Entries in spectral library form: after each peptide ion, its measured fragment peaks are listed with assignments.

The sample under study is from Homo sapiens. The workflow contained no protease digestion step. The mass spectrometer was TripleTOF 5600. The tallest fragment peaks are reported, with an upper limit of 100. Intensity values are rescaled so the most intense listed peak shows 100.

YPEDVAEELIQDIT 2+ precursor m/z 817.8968
129.102|49
136.070|100
136.078|72 (imm(Y))
237.080|28
237.097|34
239.145|25
239.153|25
257.118|22
261.120|33 (b2)
342.125|31
342.133|28
342.140|31
379.145|28
388.098|28
441.188|34
453.121|30
461.113|30
473.210|24
479.176|24
487.157|24
487.168|51
487.182|57 (b4-H2O)
501.173|29
501.182|41
505.195|41 (b4)
565.277|24
604.277|35 (b5)
616.298|23
621.293|35
645.269|35
647.303|34 (a6)
675.315|26 (b6)
728.300|28
776.369|26
801.401|29
804.330|50 (b7)
804.355|27
883.388|28
888.379|44
912.468|30
933.371|34
933.393|84 (b8)
933.405|38
933.427|27
941.432|35
951.444|26
958.466|23
963.380|26
967.376|27
987.416|27
995.604|26
996.493|23
1003.469|28
1014.547|23
1018.462|31
1018.482|54 (a9)
1018.492|26
1028.492|31
1030.401|27
1036.479|23
1038.490|23
1046.420|35
1046.456|86
1046.472|59 (b9)
1046.483|67
1046.499|67
1049.471|28
1058.546|24
1061.455|24
1067.519|24
1071.458|27
1125.366|24
1159.523|28
1159.542|36
1159.561|40 (b10)
1159.578|36
1210.672|24
1215.502|25
1220.480|29
1232.582|25
1256.670|25
1384.676|33
1402.626|77
1402.647|43 (b12)
1402.661|56
1402.702|26
1455.788|43
1497.628|26
1643.668|41
1893.850|24
1938.725|29
2000.865|44
2044.828|29
2067.733|30
2139.687|25
2383.022|31
2397.095|40
2574.163|33
2661.028|33
2956.372|35
Estimated confidence: high